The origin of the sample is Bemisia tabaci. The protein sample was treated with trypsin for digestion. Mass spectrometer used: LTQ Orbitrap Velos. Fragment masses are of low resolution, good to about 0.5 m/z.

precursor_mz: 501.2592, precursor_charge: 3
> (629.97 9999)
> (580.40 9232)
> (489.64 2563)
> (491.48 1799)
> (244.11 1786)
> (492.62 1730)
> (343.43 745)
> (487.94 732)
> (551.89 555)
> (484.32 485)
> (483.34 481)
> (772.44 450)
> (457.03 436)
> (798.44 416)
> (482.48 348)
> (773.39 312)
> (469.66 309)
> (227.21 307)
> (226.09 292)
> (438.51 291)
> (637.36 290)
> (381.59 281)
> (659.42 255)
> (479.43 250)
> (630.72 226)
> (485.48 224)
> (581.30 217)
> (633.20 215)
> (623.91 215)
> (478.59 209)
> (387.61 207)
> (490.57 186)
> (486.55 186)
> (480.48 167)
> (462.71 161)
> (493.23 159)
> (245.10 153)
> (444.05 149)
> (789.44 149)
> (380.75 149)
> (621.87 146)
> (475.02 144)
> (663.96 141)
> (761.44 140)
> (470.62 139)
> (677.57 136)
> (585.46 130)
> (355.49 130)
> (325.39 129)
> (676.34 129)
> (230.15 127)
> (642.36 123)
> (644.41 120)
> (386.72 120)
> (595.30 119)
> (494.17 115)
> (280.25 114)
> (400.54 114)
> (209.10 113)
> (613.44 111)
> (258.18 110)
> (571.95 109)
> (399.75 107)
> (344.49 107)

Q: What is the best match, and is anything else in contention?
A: DQVGQVNPPKYEK
Confidence: 99%

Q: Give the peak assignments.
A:
y11++	629.97
y10++	580.40
b2	244.11
y8++	487.94
y9++	551.89
b2-H2O	226.09
y7++	438.51